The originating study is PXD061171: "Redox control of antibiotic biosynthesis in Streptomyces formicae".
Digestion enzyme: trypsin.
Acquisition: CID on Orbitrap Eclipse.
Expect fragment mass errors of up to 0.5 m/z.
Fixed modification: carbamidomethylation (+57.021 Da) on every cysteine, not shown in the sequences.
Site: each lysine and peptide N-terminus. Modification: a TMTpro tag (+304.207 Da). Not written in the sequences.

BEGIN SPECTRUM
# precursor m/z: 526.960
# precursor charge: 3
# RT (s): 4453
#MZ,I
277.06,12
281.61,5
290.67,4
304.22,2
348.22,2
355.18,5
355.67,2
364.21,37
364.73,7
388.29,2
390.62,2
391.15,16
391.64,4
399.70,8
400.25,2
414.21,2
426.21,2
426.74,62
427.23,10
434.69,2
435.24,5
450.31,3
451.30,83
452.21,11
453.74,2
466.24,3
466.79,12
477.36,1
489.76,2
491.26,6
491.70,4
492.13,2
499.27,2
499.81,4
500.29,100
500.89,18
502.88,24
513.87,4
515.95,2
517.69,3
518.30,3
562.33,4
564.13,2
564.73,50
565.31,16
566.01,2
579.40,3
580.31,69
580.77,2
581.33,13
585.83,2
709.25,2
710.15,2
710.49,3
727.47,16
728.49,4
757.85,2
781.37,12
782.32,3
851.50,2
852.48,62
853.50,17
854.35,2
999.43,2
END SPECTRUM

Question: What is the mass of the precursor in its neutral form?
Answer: 1577.858 Da, from (m/z − 1.00728) × 3.

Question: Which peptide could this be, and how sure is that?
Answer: EFEAAFEK [very high, 99%]

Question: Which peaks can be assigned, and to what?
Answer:
y1: 451.30
y2: 580.31
b5++: 426.74
b5: 852.48
b7++: 564.73
y3++: 364.21
b5 M+1: 853.50
y3: 727.47
b4++: 391.15
b4: 781.37
y1 M+1: 452.21
y4++: 399.70
y5++: 435.24
y6++: 499.81
y2++: 290.67
y2-H2O: 562.33
y3 M+1: 728.49
b4 M+1: 782.32

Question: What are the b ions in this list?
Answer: b4, b5 and b7.

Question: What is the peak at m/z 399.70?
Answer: At m/z 399.70: y4++, corresponding to the last 4 residues (AFEK), charge 2+.